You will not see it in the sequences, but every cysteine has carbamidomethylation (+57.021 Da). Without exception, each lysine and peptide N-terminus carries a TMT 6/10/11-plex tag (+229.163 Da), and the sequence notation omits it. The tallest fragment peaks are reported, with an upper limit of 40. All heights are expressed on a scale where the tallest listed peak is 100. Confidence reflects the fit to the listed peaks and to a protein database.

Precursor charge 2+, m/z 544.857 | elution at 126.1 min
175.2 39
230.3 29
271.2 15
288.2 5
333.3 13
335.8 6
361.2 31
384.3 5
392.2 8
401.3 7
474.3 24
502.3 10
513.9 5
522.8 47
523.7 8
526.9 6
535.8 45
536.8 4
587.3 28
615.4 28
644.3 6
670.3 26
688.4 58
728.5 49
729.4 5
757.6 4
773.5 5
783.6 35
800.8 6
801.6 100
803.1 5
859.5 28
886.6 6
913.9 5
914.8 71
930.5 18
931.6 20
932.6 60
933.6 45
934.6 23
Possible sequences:
  MILTLLR, 60%
  MLLTLIR, 35%
These differ only by I and L, which have the same mass.
Assigned peaks under the best match:
175.2 39 y1
230.3 29 ?
271.2 15 y2-NH3
288.2 5 y2
333.3 13 a1
335.8 6 ?
361.2 31 b1
384.3 5 y3-NH3
392.2 8 ?
401.3 7 y3
474.3 24 b2
502.3 10 y4
513.9 5 ?
522.8 47 ?
523.7 8 ?
526.9 6 ?
535.8 45 precursor-H2O²⁺
536.8 4 ?
587.3 28 b3
615.4 28 y5
644.3 6 ?
670.3 26 b4-H2O
688.4 58 b4
728.5 49 y6
729.4 5 y6 isotope
757.6 4 ?
773.5 5 a5
783.6 35 b5-H2O
800.8 6 ?
801.6 100 b5
803.1 5 ?
859.5 28 ?
886.6 6 a6
913.9 5 ?
914.8 71 ?
930.5 18 ?
931.6 20 ?
932.6 60 ?
933.6 45 ?
934.6 23 ?

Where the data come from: Organism: Paratrimastix pyriformis. Sample details: material: cells; tmt channels: differential centrifugation subcellular fractions (LOPIT). The protease here was trypsin. Acquisition: CID on Orbitrap Fusion. Expect fragment mass errors of up to 0.5 m/z.